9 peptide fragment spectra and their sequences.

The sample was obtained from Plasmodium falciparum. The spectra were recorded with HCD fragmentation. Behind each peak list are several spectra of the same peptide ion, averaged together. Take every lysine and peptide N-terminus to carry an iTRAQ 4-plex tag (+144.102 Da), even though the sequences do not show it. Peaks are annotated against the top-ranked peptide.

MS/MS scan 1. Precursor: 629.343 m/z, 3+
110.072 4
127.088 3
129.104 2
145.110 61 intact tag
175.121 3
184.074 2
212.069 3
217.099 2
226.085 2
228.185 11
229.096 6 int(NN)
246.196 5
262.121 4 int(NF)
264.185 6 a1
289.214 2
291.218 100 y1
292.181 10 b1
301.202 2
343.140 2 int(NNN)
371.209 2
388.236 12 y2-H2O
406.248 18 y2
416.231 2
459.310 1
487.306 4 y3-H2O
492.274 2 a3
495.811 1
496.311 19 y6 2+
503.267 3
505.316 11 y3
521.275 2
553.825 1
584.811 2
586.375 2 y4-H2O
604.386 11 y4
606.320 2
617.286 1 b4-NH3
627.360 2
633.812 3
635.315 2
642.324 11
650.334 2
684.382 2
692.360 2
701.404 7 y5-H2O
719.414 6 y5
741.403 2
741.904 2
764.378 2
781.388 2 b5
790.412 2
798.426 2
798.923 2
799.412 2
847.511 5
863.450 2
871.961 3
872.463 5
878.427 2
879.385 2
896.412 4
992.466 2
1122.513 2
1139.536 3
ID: FNNNFNKDVVDK 99%
Calculated monoisotopic mass: 1885.0059 Da | Organism: Plasmodium falciparum

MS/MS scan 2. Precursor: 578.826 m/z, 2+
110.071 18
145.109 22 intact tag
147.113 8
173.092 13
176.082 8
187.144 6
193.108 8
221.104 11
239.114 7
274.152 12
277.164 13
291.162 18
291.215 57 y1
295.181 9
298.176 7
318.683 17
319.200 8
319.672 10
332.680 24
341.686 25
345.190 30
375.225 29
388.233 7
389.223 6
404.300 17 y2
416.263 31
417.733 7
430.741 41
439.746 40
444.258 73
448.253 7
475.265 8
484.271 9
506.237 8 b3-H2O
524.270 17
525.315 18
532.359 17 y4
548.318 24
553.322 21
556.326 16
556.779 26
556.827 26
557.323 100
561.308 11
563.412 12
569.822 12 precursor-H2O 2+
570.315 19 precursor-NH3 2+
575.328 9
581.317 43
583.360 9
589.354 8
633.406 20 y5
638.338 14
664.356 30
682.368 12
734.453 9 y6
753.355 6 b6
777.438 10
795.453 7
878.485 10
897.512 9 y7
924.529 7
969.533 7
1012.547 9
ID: DYTTGALK 99%
Calculated monoisotopic mass: 1155.6379 Da

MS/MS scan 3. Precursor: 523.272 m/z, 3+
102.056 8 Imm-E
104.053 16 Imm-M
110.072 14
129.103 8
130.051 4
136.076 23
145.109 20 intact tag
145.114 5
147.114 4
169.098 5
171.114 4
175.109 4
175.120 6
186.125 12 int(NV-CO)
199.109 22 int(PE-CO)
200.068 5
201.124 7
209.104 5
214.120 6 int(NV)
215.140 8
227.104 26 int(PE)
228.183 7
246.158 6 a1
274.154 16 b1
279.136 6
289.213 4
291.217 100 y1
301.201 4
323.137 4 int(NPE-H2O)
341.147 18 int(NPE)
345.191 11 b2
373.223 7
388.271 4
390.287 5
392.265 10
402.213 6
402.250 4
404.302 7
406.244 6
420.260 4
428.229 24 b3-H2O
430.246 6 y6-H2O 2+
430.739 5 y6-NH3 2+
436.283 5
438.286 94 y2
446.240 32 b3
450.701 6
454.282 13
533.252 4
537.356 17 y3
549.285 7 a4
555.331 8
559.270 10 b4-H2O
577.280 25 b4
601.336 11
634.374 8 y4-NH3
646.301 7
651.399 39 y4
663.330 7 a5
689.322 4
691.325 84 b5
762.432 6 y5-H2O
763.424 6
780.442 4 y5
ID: EATMNPENVFK 99%
Calculated monoisotopic mass: 1566.7956 Da | Organism: Plasmodium falciparum

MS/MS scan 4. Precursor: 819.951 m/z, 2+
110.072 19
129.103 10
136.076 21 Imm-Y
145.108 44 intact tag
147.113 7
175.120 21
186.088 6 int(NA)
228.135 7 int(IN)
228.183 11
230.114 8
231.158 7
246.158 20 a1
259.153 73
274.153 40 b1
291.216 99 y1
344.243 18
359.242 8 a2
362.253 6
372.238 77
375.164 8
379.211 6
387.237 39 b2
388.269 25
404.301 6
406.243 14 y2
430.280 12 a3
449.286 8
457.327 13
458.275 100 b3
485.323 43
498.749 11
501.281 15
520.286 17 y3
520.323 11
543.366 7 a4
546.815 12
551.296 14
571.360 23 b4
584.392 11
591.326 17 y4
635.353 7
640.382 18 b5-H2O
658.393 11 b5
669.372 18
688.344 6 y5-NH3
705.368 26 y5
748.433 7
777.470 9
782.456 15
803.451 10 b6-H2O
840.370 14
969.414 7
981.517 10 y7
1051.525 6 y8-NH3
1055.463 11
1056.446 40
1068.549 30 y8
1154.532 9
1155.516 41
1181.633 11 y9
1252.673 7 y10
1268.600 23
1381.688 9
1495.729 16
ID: ELAISYINANDK 99%
Calculated monoisotopic mass: 1637.8868 Da

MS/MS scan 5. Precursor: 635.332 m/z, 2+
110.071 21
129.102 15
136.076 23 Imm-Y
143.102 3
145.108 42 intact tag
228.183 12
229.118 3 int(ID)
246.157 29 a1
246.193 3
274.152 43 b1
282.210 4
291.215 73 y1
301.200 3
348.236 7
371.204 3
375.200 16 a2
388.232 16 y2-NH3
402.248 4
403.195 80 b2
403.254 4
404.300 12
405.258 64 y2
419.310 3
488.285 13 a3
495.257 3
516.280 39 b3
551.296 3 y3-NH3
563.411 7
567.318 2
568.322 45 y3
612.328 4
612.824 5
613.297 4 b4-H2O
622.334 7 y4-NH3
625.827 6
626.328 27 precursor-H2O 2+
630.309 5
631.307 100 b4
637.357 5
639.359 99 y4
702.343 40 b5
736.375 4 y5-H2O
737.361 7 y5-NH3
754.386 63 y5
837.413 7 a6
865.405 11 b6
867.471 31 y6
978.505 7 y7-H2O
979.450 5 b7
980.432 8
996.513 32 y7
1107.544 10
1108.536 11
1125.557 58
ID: EEIDAYNK 99%
Calculated monoisotopic mass: 1268.6492 Da

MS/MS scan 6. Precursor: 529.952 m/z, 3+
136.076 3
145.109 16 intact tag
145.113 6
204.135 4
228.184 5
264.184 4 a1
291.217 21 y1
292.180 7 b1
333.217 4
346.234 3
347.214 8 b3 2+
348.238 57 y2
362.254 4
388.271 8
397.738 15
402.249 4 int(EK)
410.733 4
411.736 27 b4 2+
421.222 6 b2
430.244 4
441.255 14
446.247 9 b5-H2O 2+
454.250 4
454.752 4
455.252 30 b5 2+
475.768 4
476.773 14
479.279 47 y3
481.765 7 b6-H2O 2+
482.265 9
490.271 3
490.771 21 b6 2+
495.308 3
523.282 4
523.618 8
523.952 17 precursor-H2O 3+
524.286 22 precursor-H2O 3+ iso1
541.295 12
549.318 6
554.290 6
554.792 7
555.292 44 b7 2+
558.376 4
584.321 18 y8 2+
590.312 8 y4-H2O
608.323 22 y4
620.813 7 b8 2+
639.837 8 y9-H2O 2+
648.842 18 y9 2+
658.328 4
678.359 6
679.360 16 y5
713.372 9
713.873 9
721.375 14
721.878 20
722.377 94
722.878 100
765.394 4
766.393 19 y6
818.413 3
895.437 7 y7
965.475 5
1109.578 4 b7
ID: FEKESAEMGK 99%
Calculated monoisotopic mass: 1586.8340 Da

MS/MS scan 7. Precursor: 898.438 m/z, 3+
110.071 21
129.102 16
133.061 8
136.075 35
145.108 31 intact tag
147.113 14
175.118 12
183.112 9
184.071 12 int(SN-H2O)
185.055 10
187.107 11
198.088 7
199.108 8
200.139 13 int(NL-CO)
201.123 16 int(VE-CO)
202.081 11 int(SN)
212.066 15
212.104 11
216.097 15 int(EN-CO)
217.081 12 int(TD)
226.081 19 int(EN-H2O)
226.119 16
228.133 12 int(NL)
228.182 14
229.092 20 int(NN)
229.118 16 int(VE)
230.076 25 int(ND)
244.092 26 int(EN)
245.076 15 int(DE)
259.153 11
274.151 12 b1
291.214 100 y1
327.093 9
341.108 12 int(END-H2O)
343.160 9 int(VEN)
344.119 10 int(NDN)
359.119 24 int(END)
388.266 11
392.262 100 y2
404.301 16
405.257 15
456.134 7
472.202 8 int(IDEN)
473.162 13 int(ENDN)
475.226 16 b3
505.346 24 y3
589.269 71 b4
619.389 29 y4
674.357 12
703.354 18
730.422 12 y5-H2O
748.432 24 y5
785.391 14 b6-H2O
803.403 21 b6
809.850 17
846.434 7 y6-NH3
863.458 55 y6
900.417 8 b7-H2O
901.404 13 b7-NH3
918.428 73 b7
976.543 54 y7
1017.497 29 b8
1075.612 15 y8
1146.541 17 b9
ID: ESNNLTDVENDNEVIDENITK 99%
Calculated monoisotopic mass: 2692.2919 Da

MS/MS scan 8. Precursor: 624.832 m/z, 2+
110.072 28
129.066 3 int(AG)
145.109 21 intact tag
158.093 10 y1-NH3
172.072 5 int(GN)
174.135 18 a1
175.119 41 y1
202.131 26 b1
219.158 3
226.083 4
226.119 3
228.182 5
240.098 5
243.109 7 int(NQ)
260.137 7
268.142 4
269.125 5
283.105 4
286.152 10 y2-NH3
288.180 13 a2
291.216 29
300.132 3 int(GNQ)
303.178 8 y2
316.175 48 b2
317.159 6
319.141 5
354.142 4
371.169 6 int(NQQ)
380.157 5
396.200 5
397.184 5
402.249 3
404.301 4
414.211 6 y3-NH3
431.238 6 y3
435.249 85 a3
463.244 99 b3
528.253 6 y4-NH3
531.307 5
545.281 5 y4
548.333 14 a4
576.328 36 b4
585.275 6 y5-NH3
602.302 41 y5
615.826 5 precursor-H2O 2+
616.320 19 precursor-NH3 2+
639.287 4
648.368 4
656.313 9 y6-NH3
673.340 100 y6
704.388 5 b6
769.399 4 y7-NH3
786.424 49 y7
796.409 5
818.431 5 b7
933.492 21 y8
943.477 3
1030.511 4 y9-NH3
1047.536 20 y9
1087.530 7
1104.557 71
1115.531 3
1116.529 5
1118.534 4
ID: GNFIAGNQQR 99%
Calculated monoisotopic mass: 1247.6493 Da | Organism: Plasmodium falciparum

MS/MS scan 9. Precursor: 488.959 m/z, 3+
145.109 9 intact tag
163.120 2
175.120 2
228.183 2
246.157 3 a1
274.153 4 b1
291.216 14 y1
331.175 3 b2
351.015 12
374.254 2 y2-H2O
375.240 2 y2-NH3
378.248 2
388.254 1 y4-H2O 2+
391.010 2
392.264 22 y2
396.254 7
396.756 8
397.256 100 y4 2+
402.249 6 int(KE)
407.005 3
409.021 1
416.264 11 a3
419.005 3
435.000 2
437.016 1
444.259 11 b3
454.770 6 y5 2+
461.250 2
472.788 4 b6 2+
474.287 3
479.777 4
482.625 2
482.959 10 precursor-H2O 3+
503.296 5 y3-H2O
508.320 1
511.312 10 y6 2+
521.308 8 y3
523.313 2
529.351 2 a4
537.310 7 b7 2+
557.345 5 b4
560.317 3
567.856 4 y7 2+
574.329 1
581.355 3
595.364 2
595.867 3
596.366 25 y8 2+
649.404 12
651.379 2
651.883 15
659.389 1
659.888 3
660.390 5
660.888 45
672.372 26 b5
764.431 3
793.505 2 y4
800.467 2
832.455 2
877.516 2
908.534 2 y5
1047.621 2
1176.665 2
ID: EGLIDKETK 99%
Calculated monoisotopic mass: 1463.8561 Da